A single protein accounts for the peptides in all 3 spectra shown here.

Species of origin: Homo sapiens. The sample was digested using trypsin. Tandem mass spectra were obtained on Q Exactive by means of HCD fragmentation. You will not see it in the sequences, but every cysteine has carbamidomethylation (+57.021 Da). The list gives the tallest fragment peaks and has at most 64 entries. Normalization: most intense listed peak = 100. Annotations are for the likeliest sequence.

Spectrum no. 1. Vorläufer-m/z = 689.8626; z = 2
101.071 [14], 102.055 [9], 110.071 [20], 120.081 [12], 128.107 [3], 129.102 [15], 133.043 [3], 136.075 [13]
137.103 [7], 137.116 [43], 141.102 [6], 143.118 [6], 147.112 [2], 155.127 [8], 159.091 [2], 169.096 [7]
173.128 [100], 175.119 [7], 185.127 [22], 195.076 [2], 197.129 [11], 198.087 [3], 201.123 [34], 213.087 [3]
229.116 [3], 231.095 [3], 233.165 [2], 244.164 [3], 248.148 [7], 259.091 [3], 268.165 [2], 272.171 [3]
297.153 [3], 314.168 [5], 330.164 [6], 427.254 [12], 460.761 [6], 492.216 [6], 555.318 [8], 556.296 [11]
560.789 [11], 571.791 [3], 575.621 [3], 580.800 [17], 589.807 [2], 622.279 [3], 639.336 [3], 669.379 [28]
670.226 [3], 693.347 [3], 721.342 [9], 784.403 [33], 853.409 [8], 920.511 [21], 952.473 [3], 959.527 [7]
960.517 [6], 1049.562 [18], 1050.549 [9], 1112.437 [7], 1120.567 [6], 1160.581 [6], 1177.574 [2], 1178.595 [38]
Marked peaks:
185.127  y1 +R[+10.0083]
314.168  y2 +E
427.254  y3 +I
556.296  y4 +E
669.379  y5 +L
784.403  y6 +D
920.511  y7 +K[+8.0142]
460.761  y7^2
1049.562  y8 +E
1178.595  y9 +E
589.807  y9^2
639.336  y10^2 +V
201.123  b2 +TV
330.164  b3 +E
952.473  b8
1160.581  y9-H2O
580.800  y9-H2O^2
1177.574  b10-NH3
173.128  a2
229.116  internal VE
231.095  internal EE-CO
259.091  internal EE
102.055  immonium E
Likeliest peptide: TVEEK[+8.0142]DLEIER[+10.0083]
Est. probability: 99%

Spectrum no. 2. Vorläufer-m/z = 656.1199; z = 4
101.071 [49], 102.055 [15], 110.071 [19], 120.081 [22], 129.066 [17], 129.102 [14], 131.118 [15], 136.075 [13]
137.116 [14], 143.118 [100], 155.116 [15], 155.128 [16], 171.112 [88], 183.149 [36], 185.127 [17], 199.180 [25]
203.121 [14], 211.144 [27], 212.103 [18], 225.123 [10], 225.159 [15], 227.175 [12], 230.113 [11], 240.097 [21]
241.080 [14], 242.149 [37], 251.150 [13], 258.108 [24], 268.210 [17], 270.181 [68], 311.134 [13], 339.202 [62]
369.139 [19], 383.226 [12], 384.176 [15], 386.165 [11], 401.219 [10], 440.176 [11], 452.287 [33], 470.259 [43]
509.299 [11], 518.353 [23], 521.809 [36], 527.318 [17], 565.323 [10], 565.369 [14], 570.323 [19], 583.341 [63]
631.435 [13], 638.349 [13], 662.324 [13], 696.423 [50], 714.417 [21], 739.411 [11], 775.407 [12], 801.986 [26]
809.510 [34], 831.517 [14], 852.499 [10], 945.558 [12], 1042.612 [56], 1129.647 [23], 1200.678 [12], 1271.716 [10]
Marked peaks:
155.128  y1 +K[+8.0142]
268.210  y2 +L
518.353  y4 +HI
631.435  y5 +I
831.517  y7 +AE
945.558  y8 +N
1042.612  y9 +P
521.809  y9^2
1129.647  y10 +S
565.323  y10^2
1200.678  y11 +A
1271.716  y12 +A
171.112  b2 +AV
270.181  b3 +V
401.219  b4 +M
739.411  b7 +PLQ
852.499  b8 +L
137.116  y1-H2O
143.118  a2
212.103  internal AAS-H2O
230.113  internal AAS
339.202  internal PLQ
386.165  internal QEQ
452.287  internal PLQL
565.369  internal PLQLI
662.324  internal PNAEIH
101.071  immonium Q
102.055  immonium E
110.071  immonium H
Likeliest peptide: AVVMPLQLIQEQAASPNAEIHILK[+8.0142]
Est. probability: 99%

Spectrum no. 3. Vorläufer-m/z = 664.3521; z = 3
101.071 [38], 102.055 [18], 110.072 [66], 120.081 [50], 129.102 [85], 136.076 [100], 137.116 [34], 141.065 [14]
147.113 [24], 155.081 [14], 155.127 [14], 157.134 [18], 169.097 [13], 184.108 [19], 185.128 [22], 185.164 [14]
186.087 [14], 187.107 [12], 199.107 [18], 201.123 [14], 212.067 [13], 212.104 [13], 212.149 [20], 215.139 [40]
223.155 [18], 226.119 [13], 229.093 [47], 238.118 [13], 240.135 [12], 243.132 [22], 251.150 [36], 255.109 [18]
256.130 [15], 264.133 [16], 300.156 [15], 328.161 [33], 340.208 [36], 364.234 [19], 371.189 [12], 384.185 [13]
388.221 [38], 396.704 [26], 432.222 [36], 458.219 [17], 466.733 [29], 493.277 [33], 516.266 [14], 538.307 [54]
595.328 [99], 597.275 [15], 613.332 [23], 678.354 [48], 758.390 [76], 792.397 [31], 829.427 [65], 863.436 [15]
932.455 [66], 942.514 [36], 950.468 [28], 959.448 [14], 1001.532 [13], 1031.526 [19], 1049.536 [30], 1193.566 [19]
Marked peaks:
155.127  y1 +K[+8.0142]
212.149  y2 +G
340.208  y4 +GA
538.307  y6 +PT
595.328  y7 +G
758.390  y8 +Y
829.427  y9 +A
942.514  y10 +L
251.150  b2 +HL
364.234  b3 +L
493.277  b4 +E
678.354  b6 +GQ
792.397  b7 +N
396.704  b7^2
863.436  b8 +A
432.222  b8^2
950.468  b9 +S
1049.536  b10 +V
137.116  y1-H2O
371.189  y8-NH3^2
932.455  b9-H2O
466.733  b9-H2O^2
1031.526  b10-H2O
516.266  b10-H2O^2
223.155  a2
155.081  internal GP
157.134  internal LA-CO
169.097  internal SV-H2O
185.128  internal LA
186.087  internal GQ
187.107  internal SV
199.107  internal PT
215.139  internal LE-CO
238.118  internal GPT-H2O
243.132  internal LE
256.130  internal GPT
300.156  internal LEG
384.185  internal PTGAG
101.071  immonium Q
102.055  immonium E
110.072  immonium H
136.076  immonium Y
Likeliest peptide: HLLEGQNASVLAYGPTGAGK[+8.0142]
Est. probability: 99%

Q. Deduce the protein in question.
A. Kinesin-like protein KIF22 (KIF22, Q14807).

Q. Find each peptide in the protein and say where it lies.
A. HLLEGQNASVLAYGPTGAGK (114-133), TVEEKDLEIER (474-484), AVVMPLQLIQEQAASPNAEIHILK (529-552).

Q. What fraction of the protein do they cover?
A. Coverage by residue: 55 of 665 (8%).